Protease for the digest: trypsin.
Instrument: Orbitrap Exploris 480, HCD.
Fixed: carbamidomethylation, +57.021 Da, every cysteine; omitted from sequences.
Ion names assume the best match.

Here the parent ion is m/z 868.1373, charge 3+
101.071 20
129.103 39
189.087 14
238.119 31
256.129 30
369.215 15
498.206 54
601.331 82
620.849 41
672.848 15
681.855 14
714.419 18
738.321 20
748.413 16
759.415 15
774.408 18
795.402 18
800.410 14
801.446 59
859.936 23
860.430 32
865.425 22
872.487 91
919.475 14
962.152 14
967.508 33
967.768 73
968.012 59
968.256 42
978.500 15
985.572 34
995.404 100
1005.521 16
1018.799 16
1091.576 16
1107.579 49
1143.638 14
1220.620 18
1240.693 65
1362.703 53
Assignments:
601.33 → y6
714.42 → y7 +L
801.45 → y8 +S
872.49 → y9 +A
985.57 → y10 +I
1143.64 → y12 +SA
1240.69 → y13 +P
620.85 → y13^2
748.41 → y16^2 +PSA
1107.58 → b12
1362.70 → b15 +PSA
681.86 → b15^2
129.10 → y1-H2O
672.85 → b15-H2O^2
800.41 → b18-H2O^2
238.12 → int. PSA-H2O
256.13 → int. PSA
369.22 → int. PSAI
101.07 → imm. Q
First choice: LAQGPGEKPSAAPSAPSAIASLPAQASK
Est. probability: 90%
Alternatives: none in contention
Formula: C113H188N32O38
Monoisotopic mass: 2601.3762 Da
Precursor mass error: +5.3 ppm
Explained intensity: 53%
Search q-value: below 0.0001